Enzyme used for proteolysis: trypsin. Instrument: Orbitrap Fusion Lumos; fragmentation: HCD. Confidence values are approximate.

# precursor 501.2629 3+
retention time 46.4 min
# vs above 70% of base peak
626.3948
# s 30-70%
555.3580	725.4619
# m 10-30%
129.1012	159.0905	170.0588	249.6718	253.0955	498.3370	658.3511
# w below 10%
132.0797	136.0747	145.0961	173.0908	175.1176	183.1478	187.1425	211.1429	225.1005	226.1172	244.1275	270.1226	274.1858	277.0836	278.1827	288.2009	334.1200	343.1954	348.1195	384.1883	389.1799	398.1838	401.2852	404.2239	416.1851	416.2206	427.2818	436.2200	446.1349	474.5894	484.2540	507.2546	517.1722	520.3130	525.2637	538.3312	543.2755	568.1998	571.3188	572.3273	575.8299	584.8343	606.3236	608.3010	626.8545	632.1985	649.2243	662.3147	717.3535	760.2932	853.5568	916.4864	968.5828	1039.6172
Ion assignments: y1 +R at 175.1176; y2 +L at 288.2009; y3 +L at 401.2852; y4 +P at 498.3370; y4 2+ at 249.6718; y5 +G at 555.3580; y5 2+ at 278.1827; y6 +A at 626.3948; y7 +V at 725.4619; y8 +K at 853.5568; y8 2+ at 427.2818; y9 +D at 968.5828; y10 +A at 1039.6172; y10 2+ at 520.3130; y11 2+ +E at 584.8343; y12 2+ +M(ox) at 658.3511; b2 +WM(ox) at 334.1200; b5 +EAD at 649.2243; y5-NH3 at 538.3312; y11-H2O 2+ at 575.8299; b2-CH4SO at 270.1226; b6-NH3 at 760.2932; internal-PL-CO at 183.1478; internal-PL at 211.1429; internal-AGP at 226.1172; internal-DK at 244.1275; internal-M(ox)E at 277.0836; internal-DKV at 343.1954; internal-M(ox)EA at 348.1195; Imm-W at 159.0905
Peptide matches:
1) WM(ox)EADKVAGPLLR (confidence 0.99)
Modifications: oxidation on M2
Mass error: -6.0 ppm
Explained intensity: 69%
Bond coverage: 12 of 12
Observed mass: 1500.767 Da
Order taken from the database: none